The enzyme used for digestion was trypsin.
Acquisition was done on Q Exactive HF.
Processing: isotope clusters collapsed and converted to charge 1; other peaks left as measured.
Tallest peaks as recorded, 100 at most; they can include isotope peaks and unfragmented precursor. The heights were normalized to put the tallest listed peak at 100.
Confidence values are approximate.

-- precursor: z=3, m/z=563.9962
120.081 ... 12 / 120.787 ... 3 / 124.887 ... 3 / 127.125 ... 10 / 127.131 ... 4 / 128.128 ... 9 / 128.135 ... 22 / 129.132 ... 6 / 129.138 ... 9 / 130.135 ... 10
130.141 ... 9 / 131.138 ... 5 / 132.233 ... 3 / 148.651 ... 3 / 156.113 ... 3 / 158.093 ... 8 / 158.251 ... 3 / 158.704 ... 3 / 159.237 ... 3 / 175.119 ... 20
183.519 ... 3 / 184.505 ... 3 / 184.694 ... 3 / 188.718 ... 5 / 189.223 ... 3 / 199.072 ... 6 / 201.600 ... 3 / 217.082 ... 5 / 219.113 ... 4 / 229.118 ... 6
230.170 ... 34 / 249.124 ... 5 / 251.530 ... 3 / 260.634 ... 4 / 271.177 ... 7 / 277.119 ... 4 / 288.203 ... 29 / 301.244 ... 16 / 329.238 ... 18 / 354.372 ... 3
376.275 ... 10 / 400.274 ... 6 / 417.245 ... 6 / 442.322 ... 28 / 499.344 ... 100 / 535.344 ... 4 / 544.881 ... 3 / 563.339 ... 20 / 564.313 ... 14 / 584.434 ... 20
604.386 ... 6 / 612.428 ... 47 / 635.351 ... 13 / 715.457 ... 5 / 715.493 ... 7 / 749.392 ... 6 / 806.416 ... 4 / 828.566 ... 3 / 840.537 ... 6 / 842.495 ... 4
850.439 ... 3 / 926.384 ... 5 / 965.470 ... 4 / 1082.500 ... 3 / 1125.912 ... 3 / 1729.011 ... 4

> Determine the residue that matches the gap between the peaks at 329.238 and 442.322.
The observed gap, 113.084, agrees with the residue mass of leucine or isoleucine (L/I), 113.084.

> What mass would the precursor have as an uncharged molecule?
1688.967 Da, calculated as (m/z − 1.00728) × 3.

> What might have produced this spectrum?
[TMT6plex]-VLGIIDTNAFEIR - 0.99

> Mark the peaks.
- 120.081: immonium F
- 127.125: reporter
- 127.131: reporter
- 128.128: reporter
- 128.135: reporter
- 129.132: reporter
- 129.138: reporter
- 130.135: reporter
- 130.141: reporter
- 131.138: reporter
- 158.093: y1-NH3
- 175.119: y1
- 199.072: int DT-H2O
- 217.082: int DT
- 219.113: int AF
- 229.118: int ID
- 230.170: intact tag
- 249.124: int FE-CO
- 271.177: y2-NH3
- 277.119: int FE
- 288.203: y2
- 301.244: a1
- 329.238: b1
- 417.245: y3
- 442.322: b2
- 499.344: b3
- 584.434: a4
- 612.428: b4
- 635.351: y5
- 749.392: y6
- 840.537: b6
- 850.439: y7
- 965.470: y8

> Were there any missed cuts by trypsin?
Missed cleavages: none.